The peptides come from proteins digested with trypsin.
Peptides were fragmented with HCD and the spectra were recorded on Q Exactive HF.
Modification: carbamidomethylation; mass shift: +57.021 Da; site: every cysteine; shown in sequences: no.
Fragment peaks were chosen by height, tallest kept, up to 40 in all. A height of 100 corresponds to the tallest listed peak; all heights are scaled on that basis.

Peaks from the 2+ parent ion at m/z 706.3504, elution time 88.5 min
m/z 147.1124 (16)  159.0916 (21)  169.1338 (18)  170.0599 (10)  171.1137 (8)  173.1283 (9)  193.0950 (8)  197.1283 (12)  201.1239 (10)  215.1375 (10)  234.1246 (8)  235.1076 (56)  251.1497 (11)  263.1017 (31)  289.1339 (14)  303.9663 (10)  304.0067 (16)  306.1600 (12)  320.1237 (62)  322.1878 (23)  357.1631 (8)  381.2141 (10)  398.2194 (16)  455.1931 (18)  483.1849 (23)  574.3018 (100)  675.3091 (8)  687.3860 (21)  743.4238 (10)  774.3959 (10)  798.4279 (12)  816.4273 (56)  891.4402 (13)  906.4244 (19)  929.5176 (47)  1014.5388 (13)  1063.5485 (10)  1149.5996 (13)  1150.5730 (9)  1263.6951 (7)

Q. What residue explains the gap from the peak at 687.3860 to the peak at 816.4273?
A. A gap of 129.0413 fits glutamate (E), residue mass 129.0426.

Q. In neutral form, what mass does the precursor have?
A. By the relation M = (m/z − 1.00728) × 2, M is 1410.686 Da.

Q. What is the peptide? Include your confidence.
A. DFGYIEIPCVAK
Estimated probability: 99%
Lower-ranked matches: nothing close

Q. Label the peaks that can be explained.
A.
mz,ion
147.11,y1 +K
574.30,y5
687.39,y6 +I
816.43,y7 +E
929.52,y8 +I
1149.60,y10 +GY
263.10,b2 +DF
320.12,b3 +G
483.18,b4 +Y
201.12,y2-NH3
235.11,a2
455.19,a4
171.11,internal VA

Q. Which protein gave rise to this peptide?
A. Phosphopantothenoylcysteine decarboxylase (PPCDC, A0A3Q1MNK4), residues 174 to 185.